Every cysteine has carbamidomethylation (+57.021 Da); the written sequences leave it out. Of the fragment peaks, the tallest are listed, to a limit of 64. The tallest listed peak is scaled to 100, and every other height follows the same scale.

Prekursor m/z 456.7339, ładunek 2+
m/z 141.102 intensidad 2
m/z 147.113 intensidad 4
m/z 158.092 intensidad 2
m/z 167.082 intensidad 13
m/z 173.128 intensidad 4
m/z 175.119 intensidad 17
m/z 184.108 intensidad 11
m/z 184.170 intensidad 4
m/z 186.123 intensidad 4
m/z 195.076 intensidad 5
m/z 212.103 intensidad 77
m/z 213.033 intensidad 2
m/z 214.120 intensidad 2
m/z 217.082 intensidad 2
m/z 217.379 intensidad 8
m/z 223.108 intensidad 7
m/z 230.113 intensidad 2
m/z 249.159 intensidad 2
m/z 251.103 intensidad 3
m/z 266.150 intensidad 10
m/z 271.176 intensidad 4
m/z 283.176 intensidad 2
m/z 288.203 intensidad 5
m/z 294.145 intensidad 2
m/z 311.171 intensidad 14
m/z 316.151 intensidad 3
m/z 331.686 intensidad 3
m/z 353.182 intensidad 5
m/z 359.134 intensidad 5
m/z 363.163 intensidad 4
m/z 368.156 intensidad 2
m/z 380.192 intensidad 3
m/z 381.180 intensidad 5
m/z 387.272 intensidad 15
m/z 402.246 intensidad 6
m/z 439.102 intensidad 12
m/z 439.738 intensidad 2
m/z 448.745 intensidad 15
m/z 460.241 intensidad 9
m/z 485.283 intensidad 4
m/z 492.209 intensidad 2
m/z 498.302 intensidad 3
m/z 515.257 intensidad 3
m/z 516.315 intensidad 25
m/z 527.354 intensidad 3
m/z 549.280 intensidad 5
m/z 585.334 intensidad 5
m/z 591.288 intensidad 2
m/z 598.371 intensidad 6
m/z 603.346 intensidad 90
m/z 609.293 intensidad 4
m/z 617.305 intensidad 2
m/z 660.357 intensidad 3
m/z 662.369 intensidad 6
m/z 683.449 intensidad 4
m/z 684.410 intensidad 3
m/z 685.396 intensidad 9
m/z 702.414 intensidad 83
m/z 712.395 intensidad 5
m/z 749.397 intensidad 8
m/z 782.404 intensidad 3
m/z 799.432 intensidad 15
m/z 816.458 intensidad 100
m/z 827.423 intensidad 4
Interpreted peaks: 175.119 [y1]; 402.246 [y3]; 549.280 [y4]; 662.369 [y5]; 331.686 [y5^2+]; 749.397 [y6]; 251.103 [b2]; 158.092 [y1-NH3]; 485.283 [y4-CH4SO]; 598.371 [y5-CH4SO]; 685.396 [y6-CH4SO]; 223.108 [a2]
Peptide matches:
- YSLM[Oxidation]LNR, probability 75%
- YSLM[Oxidation]INR, probability 15%
I/L variants: identical fragment masses.

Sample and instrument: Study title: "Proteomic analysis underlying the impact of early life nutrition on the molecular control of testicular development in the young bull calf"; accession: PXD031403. Organism: Bos taurus. The sample: material: testes parenchyma. Protein cleavage by trypsin. The measurements used Q Exactive as the mass spectrometer and HCD for fragmentation.